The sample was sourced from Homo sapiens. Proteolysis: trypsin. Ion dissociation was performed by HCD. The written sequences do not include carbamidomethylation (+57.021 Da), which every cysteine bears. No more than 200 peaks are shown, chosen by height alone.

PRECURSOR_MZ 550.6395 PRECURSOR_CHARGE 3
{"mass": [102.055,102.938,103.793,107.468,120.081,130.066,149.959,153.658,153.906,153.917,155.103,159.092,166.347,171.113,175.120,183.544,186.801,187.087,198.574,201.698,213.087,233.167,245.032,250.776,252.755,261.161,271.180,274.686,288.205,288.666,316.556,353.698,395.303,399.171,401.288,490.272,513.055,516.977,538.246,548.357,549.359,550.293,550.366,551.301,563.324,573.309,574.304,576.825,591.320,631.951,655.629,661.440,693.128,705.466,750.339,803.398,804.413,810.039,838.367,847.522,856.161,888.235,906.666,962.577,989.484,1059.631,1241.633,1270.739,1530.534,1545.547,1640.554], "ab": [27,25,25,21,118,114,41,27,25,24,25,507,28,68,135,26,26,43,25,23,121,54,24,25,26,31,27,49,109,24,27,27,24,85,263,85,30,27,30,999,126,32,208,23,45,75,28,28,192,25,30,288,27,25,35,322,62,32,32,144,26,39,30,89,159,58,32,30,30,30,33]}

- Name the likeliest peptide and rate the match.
  1) [Acetyl]-KVGYTPDWIFLLR (prob. 99%)

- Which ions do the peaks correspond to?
  imm(F) 120.081; b3-H2O^2 155.103; imm(W) 159.092; b1 171.113; y1 175.120; int(PD) 213.087; int(IF-CO) 233.167; int(IF) 261.161; y2-NH3 271.180; y4^2 274.686; y2 288.205; int(PDW) 399.171; y3 401.288; b4 490.272; y4 548.357; y4 iso1 549.359; a5 563.324; b5-H2O 573.309; b5 591.320; y5 661.440; b7 803.398; y6 847.522; b8 989.484

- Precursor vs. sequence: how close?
  theoretical_mz=550.6398; error=-0.6 ppm.